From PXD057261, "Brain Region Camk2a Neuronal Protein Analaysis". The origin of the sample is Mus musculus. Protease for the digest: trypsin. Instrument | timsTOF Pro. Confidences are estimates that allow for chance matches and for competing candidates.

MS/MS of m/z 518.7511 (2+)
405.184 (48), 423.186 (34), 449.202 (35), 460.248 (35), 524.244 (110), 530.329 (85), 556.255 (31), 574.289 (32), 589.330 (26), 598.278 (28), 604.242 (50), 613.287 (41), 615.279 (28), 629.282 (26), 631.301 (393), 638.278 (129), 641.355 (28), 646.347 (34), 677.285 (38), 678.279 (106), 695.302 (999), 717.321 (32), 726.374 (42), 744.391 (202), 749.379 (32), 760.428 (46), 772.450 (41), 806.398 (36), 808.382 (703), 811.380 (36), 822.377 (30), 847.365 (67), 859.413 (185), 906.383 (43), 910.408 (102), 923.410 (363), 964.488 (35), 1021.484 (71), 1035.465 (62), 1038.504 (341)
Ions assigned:
  423.186 y3 +EM[Oxidation]K
  524.244 y4 +T
  638.278 y5 +N
  695.302 y6 +G
  808.382 y7 +I
  923.410 y8 +D
  405.184 y3-H2O
  631.301 y6-CH4SO
  677.285 y6-H2O
  678.279 y6-NH3
  859.413 y8-CH4SO
  906.383 y8-NH3
Likeliest peptide: LDIGNTEM[Oxidation]K
Match probability: 99%
Molecular formula: C42H73N11O17S | Calculated monoisotopic mass: 1035.4907 Da | Bond coverage: 6 of 8 | Protein: B-cell receptor-associated protein 31 (Bcap31, Q61335) | Protein's organism: Mus musculus | Measured neutral mass: 1035.488 Da | Order not fixed by the main ion series: E7-K9